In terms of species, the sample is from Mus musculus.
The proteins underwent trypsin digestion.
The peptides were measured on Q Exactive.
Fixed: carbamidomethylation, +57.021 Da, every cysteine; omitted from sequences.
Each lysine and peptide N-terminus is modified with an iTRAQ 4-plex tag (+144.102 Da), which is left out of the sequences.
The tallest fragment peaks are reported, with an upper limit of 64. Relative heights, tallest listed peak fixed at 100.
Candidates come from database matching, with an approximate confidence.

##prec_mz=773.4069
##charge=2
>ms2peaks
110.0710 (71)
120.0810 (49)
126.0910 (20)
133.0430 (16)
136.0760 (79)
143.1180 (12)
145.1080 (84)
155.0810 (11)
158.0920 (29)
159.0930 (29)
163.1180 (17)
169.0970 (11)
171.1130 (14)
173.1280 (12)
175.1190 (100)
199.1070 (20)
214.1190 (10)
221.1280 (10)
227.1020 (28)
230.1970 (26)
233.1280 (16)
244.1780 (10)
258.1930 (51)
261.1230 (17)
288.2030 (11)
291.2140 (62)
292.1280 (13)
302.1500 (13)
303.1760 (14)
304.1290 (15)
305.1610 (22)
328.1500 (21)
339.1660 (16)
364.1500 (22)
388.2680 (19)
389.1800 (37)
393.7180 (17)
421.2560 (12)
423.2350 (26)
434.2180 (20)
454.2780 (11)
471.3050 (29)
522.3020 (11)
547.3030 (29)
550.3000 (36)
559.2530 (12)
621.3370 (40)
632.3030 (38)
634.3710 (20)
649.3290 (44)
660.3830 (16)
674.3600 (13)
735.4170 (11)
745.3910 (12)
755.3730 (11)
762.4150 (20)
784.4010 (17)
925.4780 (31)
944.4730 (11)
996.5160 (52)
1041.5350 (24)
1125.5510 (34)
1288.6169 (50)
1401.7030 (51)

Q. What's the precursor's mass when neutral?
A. That works out to 1544.799 Da: (m/z − 1.00728) × 2.

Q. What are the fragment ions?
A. imm F 120.0810 | imm Y 136.0760 | intact tag 145.1080 | y1-NH3 158.0920 | y1 175.1190 | internal PE-CO 199.1070 | internal PE 227.1020 | a1 230.1970 | b1 258.1930 | y2-NH3 305.1610 | internal PET 328.1500 | internal YEA 364.1500 | b2 421.2560 | y3 423.2350 | a3 522.3020 | b3 550.3000 | b4 621.3370 | y5-NH3 632.3030 | y5 649.3290 | y6-NH3 745.3910 | y6 762.4150 | b5 784.4010 | y7 925.4780 | y8 996.5160 | y9 1125.5510 | y10 1288.6169

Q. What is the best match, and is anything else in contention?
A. LYEAYLPETFR
Chance of being right: 0.99